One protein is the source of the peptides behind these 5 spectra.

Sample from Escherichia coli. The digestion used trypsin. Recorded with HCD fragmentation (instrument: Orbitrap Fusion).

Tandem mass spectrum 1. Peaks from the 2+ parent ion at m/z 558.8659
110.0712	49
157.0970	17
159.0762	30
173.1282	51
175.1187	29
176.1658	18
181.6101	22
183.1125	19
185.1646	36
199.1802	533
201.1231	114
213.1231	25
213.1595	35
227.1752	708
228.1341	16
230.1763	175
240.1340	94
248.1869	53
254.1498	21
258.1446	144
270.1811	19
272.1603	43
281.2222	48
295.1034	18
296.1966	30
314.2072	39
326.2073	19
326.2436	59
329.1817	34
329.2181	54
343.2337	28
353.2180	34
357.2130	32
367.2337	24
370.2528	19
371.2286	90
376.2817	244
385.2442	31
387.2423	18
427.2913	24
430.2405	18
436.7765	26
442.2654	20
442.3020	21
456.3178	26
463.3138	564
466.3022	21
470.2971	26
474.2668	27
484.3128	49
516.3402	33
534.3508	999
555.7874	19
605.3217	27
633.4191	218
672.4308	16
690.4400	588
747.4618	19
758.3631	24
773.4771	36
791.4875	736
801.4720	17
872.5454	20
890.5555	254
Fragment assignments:
534.3508,y3
791.4875,y6
227.1752,b2
690.4400,y5
463.3138,y2
199.1802,a2
890.5555,y7
376.2817,y1
633.4191,y4
258.1446,VTG internal
201.1231,VT internal
240.1340,VTG-H2O internal
371.2286,LVTG internal
326.2436,b3
173.1282,VT-CO internal
484.3128,b5
314.2072,LVT internal
185.1646,LV-CO internal
773.4771,y6-H2O
213.1595,LV internal
329.1817,TGVA internal
516.3402,y3-H2O
357.2130,VTGV internal
296.1966,LVT-H2O internal
159.0762,TG internal
436.7765,y7-H2O^2+
456.3178,a5
427.2913,b4
466.3022,b5-H2O
872.5454,y7-H2O
183.1125,VT-H2O internal
387.2423,y6-H2O^2+
157.0970,GV internal
228.1341,GVA internal
672.4308,y5-H2O
Proposed peptide: ILVTGVASK[TMT6plex] [99%]

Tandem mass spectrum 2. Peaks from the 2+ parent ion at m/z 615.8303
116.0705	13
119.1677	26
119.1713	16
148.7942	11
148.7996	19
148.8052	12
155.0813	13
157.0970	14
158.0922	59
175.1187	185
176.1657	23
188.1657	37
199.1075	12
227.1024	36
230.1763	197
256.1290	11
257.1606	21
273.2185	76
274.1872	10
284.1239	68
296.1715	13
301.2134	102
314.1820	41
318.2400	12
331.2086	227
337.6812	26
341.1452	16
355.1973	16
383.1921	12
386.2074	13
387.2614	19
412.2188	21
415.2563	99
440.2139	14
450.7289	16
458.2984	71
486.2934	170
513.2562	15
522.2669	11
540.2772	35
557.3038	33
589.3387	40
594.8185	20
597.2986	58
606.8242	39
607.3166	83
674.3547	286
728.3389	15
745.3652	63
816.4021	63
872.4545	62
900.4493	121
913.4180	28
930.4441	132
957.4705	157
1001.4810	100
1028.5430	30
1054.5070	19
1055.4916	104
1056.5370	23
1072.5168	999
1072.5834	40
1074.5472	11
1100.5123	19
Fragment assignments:
674.3547,b5
331.2086,y3
175.1187,y1
957.4705,b8
930.4441,y9
900.4493,b7
607.3166,precursor-NH3^2+
284.1239,GPE internal
816.4021,y8
745.3652,y7
872.4545,a7
158.0922,y1-NH3
597.2986,y6-NH3
314.1820,y3-NH3
606.8242,precursor-H2O^2+
227.1024,PE internal
540.2772,y5-NH3
557.3038,y5
1028.5430,a9
913.4180,y9-NH3
1056.5370,b9
257.1606,y2-NH3
341.1452,GPEG internal
728.3389,y7-NH3
157.0970,GV internal
155.0813,GP internal
199.1075,PE-CO internal
383.1921,PEGV internal
274.1872,y2
Proposed peptide: [TMT6plex]-ANAMGPEGVR [99%]

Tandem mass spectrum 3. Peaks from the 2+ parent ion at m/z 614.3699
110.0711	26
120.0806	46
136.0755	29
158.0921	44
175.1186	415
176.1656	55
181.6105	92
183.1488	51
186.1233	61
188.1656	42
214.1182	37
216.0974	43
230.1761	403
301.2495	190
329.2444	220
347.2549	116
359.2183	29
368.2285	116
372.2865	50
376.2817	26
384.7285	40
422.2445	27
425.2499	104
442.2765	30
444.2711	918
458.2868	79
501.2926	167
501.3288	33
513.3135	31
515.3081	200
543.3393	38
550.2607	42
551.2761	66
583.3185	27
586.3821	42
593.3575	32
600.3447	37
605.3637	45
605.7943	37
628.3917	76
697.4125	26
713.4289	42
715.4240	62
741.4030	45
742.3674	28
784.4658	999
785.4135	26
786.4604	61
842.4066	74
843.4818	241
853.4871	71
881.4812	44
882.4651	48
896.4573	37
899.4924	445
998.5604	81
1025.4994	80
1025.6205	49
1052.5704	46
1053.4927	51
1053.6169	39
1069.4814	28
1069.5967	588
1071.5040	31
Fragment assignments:
784.4658,y8
444.2711,b2
899.4924,y9
175.1186,y1
843.4818,b7
329.2444,b1
515.3081,b3
301.2495,a1
368.2285,y3-NH3
425.2499,y4-NH3
628.3917,b4
715.4240,b5
786.4604,b6
1025.6205,a9
882.4651,y9-NH3
605.3637,precursor-H2O^2+
881.4812,y9-H2O
158.0921,y1-NH3
216.0974,SAG internal
713.4289,y7
1053.6169,b9
600.3447,y6
513.3135,y5
442.2765,y4
583.3185,y6-NH3
697.4125,b5-H2O
Proposed peptide: [TMT6plex]-VN[Deamidated]AISAGPIR [99%]

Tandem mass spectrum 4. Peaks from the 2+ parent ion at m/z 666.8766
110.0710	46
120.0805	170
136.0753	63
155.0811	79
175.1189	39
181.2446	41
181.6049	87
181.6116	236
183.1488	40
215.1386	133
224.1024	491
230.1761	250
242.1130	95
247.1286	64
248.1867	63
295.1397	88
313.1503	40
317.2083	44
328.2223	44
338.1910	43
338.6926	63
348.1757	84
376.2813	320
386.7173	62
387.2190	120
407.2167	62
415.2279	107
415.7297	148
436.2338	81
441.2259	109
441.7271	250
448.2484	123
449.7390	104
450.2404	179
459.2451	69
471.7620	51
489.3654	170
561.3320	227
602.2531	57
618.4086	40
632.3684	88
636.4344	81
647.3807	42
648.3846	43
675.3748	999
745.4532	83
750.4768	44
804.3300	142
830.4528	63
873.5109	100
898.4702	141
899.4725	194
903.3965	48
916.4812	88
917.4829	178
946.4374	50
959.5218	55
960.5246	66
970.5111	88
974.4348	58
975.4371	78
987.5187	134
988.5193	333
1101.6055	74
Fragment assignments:
675.3748,b4
561.3320,b3
899.4725,b7-NH3
898.4702,b7-H2O
987.5187,b8
215.1386,y2-H2O
448.2484,b2
916.4812,b7
970.5111,b8-NH3
960.5246,a8 isotope
959.5218,a8
317.2083,b1
328.2223,y3-H2O
647.3807,a4
Proposed peptide: [TMT6plex]-SMLNPGSALLT [99%]

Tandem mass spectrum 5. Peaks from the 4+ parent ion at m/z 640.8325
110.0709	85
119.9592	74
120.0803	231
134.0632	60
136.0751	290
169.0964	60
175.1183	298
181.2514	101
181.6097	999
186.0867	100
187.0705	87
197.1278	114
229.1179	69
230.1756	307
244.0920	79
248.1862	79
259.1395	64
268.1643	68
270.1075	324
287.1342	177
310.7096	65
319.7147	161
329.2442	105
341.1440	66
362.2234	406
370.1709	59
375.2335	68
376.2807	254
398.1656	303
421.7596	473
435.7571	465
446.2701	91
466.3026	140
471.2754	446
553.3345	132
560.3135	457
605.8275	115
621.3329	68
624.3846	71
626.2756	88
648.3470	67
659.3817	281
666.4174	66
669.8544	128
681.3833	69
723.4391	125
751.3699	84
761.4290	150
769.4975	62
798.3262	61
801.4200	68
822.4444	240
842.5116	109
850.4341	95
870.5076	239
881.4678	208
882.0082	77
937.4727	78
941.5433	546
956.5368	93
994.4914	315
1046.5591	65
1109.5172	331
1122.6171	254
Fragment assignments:
941.5433,b7
435.7571,b6^2+
560.3135,y5
471.2754,b7^2+
362.2234,b5^2+
1109.5172,y10
270.1075,PGD internal
994.4914,y9
398.1656,PGDQ internal
175.1183,y1
136.0751,Imm-Y
659.3817,y6
822.4444,y7
870.5076,b6
120.0803,Imm-F
466.3026,b2
553.3345,b3
669.8544,b11^2+
723.4391,b5
605.8275,b10^2+
842.5116,a6
329.2442,b1
186.0867,NA internal
446.2701,y4
626.2756,PGDQLD internal
110.0709,Imm-H
244.0920,DQ internal
937.4727,y8
229.1179,LD internal
268.1643,b3-H2O^2+
375.2335,y3
666.4174,b4
341.1440,APGD internal
259.1395,y2-NH3
169.0964,AP internal
Proposed peptide: [TMT6plex]-VHSIGFAPGDQLDGDYVNAVTR [99%]

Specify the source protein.
Enoyl-[acyl-carrier-protein] reductase [NADH] FabI (fabI, P0AEK5).

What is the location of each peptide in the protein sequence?
ILVTGVASK (9-17), VHSIGFAPGDQLDGDYVNAVTR (89-110), SMLNPGSALLT (133-143), ANAMGPEGVR (174-183), VNAISAGPIR (184-193).

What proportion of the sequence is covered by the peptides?
62 out of 262 residues (24%).